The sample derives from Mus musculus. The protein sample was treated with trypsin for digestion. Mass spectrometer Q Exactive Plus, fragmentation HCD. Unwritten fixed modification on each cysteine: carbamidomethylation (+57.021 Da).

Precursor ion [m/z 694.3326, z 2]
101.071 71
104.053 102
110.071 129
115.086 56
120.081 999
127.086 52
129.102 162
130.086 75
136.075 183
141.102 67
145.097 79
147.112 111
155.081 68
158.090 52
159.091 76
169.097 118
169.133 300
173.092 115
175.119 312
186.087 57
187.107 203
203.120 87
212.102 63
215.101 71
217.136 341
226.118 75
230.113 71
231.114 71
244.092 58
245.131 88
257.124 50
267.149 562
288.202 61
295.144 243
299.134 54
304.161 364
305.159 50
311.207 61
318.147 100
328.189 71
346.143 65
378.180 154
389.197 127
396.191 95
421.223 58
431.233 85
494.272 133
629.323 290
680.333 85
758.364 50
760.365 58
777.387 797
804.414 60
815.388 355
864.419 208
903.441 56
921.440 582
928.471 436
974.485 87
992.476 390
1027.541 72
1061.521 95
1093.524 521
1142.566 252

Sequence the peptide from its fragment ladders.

Since the precursor at m/z 694.3326 has charge 2+, its neutral mass is 1386.651 Da.

y series | from C-terminus | start H2O + H+ (19.018):
y1 175.119: +156.101 = R
y(n) 494.272: +319.153 = perhaps R + Y (order unknown)
y(n) 680.333: +186.061 = perhaps W, or A + D, or E + G (order unknown)
y(n) 777.387: +97.054 = P
y(n) 864.419: +87.032 = S
y(n) 921.440: +57.021 = G
y(n) 992.476: +71.036 = A
y(n) 1093.524: +101.048 = T
From the last y ion to the whole peptide (MH+): 294.13 = a gap consistent with F + F

b-ion ladder, read starting at the N-terminus, from a single proton (1.007):
b2 295.144: +294.137 = a gap consistent with F + F
b3 396.191: +101.047 = T

These steps get as far as [294.137]TAGSP[186.061][319.153]R, leaving the gaps open.

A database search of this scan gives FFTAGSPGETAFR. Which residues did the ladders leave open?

FF weighs 294.137, for the gap of 294.137.
GE weighs 186.064, for the gap of 186.061.
TAF weighs 319.153, for the gap of 319.153.
The whole peptide comes to 1386.657 Da, against 1386.651 measured.

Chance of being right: 0.99
Marked peaks: y1 (175.119), y4 (494.272), y6 (680.333), y7 (777.387), y7++ (389.197), y8 (864.419), y9 (921.440), y10 (992.476), y11 (1093.524), b2 (295.144), b3 (396.191), y1-NH3 (158.090), y2-NH3 (305.159), y7-NH3 (760.365), b3-H2O (378.180), a2 (267.149), internal PG-CO (127.086), internal TA-CO (145.097), internal PG (155.081), internal TA (173.092), internal TAG-H2O (212.102), internal TAG (230.113), internal GSPG (299.134), imm(F) (120.081)